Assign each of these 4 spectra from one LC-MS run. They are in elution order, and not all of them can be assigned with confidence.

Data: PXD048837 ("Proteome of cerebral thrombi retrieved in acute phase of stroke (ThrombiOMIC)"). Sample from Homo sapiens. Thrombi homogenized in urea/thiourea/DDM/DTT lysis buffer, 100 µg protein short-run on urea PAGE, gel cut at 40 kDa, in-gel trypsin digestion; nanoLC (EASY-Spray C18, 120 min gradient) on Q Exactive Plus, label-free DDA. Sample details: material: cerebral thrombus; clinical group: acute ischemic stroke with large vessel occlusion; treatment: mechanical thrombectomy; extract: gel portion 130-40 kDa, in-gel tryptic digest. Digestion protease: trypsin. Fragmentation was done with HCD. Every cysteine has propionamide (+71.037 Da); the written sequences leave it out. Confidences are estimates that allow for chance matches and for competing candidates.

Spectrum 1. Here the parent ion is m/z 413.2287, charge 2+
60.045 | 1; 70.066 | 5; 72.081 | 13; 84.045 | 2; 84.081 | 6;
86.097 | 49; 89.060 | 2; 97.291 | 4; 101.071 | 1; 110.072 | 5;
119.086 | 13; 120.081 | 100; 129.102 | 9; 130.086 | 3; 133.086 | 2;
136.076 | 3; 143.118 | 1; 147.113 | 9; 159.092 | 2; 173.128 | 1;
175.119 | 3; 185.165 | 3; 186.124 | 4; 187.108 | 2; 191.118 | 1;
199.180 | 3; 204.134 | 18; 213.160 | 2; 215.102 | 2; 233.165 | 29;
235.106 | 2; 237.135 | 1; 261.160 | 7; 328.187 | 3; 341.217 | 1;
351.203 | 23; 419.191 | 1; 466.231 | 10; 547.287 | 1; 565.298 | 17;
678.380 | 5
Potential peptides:
1. FSTKTNK (prob. 0.50)
2. something unlisted (prob. 0.50)
Identified fragments: 60.05 [Imm-S]; 84.08 [Imm-K-NH3]; 120.08 [Imm-F]; 129.10 [y1-H2O]; 130.09 [y1-NH3]; 147.11 [y1]; 235.11 [b2]; 261.16 [y2]; 547.29 [b5-H2O]; 565.30 [b5]; 678.38 [y6]

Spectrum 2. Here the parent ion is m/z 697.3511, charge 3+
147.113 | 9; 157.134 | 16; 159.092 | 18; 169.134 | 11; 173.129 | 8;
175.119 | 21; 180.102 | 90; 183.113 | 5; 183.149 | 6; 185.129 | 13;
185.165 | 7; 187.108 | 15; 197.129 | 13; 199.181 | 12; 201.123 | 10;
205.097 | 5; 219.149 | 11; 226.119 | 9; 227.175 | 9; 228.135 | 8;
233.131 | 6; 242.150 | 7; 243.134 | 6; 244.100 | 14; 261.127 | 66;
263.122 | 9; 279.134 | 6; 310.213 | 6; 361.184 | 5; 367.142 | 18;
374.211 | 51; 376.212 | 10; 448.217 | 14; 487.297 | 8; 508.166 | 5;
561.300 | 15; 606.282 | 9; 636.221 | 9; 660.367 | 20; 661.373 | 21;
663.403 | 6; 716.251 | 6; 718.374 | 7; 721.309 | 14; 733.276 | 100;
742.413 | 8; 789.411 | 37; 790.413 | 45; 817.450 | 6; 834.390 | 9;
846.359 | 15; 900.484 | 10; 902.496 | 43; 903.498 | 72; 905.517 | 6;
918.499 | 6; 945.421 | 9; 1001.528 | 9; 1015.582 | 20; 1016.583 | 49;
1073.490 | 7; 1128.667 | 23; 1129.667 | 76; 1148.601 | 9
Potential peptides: not identified

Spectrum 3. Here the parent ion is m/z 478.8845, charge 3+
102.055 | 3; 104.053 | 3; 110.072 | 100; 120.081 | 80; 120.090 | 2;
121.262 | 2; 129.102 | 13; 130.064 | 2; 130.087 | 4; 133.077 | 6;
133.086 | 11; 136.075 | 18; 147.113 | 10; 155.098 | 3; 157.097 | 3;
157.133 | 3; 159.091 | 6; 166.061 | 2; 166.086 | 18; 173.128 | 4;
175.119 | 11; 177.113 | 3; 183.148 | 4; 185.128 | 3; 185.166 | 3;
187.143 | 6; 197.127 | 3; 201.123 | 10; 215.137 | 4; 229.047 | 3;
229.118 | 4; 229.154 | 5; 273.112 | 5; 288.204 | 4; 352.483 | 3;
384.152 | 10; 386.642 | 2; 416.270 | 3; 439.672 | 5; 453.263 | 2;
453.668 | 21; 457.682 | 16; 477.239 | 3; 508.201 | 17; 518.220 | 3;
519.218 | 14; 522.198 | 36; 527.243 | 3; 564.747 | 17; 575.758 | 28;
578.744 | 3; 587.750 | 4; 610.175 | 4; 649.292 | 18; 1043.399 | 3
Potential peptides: not identified

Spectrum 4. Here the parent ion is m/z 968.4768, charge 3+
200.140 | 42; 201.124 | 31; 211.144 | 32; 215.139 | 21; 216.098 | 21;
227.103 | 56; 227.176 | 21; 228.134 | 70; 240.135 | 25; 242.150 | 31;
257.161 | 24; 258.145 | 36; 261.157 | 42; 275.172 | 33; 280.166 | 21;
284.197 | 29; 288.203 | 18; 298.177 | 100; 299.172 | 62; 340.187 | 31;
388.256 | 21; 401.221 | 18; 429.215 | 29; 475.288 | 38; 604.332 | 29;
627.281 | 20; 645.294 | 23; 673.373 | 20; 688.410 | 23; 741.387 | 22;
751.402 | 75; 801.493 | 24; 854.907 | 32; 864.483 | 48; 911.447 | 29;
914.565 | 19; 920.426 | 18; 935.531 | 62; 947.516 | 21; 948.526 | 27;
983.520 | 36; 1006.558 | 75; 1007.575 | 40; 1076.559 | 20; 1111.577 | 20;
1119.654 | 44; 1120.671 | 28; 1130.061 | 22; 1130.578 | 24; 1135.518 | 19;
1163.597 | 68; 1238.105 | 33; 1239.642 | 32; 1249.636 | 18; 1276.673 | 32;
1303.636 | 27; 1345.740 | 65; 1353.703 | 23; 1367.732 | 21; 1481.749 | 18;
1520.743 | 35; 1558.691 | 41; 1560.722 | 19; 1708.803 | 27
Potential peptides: none found